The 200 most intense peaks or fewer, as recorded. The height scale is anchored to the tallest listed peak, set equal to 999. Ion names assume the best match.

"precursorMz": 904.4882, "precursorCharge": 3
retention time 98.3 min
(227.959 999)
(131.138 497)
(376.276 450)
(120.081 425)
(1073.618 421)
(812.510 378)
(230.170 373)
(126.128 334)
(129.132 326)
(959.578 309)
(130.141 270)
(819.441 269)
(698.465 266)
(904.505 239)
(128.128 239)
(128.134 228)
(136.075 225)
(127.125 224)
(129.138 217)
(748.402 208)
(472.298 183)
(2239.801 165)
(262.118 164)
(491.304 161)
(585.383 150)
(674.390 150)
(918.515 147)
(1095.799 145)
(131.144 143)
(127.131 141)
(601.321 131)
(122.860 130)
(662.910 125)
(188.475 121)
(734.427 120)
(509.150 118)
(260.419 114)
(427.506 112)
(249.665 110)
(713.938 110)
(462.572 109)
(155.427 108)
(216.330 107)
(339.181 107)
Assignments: 376.276 -> y1, 491.304 -> y2, 748.402 -> y4, 819.441 -> y5, 918.515 -> y6, 472.298 -> b2, 585.383 -> b3, 698.465 -> b4, 812.510 -> b5, 959.578 -> b6, 1073.618 -> b7, 262.118 -> int. NF, 120.081 -> F immonium, 136.075 -> Y immonium, 230.170 -> tag ion, 126.128 -> reporter, 127.125 -> reporter, 127.131 -> reporter, 128.128 -> reporter, 128.134 -> reporter, 129.132 -> reporter, 129.138 -> reporter, 130.141 -> reporter, 131.138 -> reporter, 131.144 -> reporter
What it could be: {"[+229.1629]-LELINFNVDTELYVAEQDK[+229.1629]": "99%"}
PTMs: a TMT 6/10/11-plex tag on the N-terminus and a TMT 6/10/11-plex tag on K19
Elemental formula: C117[13C]8H197N25[15N]2O39
Monoisotopic mass: 2710.4471 Da
Precursor error: -1.6 ppm
Matched intensity: 67%
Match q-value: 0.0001
Residues whose order the peaks leave open: L1-E2, V8-Y13, E16-Q17

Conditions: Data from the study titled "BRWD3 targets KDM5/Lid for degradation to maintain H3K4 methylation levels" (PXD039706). Derived from Drosophila melanogaster. Sample conditions: material: embryos; time: 18-24 h after egg laying; extract: anti-HA immunoprecipitation; mixed conditions: BRWD3-HA IP and Oregon-R control IP, 3 replicates each. The proteins were cleaved with trypsin. The peptide ions were fragmented by HCD; the mass spectrometer was Orbitrap Fusion.